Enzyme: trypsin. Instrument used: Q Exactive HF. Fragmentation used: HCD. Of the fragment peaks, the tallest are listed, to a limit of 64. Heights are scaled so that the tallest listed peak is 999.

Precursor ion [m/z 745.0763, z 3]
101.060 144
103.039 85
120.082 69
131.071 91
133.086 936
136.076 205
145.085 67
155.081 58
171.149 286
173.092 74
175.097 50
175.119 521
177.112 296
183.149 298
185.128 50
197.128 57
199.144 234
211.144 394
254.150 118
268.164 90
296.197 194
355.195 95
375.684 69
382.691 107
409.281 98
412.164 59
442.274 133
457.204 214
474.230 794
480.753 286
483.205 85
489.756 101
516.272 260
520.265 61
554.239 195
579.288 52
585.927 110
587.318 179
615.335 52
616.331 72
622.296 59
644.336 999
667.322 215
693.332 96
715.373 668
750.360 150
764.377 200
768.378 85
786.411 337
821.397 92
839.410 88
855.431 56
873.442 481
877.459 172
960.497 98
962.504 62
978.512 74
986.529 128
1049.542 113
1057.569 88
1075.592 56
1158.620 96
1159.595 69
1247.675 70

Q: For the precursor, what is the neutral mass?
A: Taking the proton mass 1.00728 off the m/z and then multiplying by 3 gives 2232.207 Da.

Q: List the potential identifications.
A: VVPLPGPC(+57.02)AAITALSAAGLPSDR
Probability correct: 0.90
Runners-up: n/a

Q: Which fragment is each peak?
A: 644.336 -> y6, 474.230 -> y4, 715.373 -> y7, 175.119 -> y1, 873.442 -> y9, 211.144 -> int PL, 786.411 -> y8, 183.149 -> int PL-CO, 171.149 -> a2, 199.144 -> b2, 457.204 -> y4-NH3, 554.239 -> int PGPC(+57.02)AA, 296.197 -> b3, 587.318 -> y5, 986.529 -> y10, 409.281 -> b4, 960.497 -> y20-H2O 2+, 1158.620 -> y12, 355.195 -> int GLPS, 268.164 -> int LPG, 1057.569 -> y11, 483.205 -> int PGPC(+57.02)A, 173.092 -> int TA, 1247.675 -> b13, 962.504 -> b10, 412.164 -> int PGPC(+57.02), 155.081 -> int PG, 197.128 -> int VP, 855.431 -> y9-H2O, 1075.592 -> b11, 185.128 -> int AI

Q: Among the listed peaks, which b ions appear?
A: b2, b3, b4, b10, b11 and b13.

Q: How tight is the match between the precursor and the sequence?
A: A theoretical m/z of 745.0718 puts the error at +6.0 ppm.

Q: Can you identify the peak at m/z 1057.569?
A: The m/z 1057.569 peak is y11, meaning the last 11 residues (ALSAAGLPSDR), charge 1+.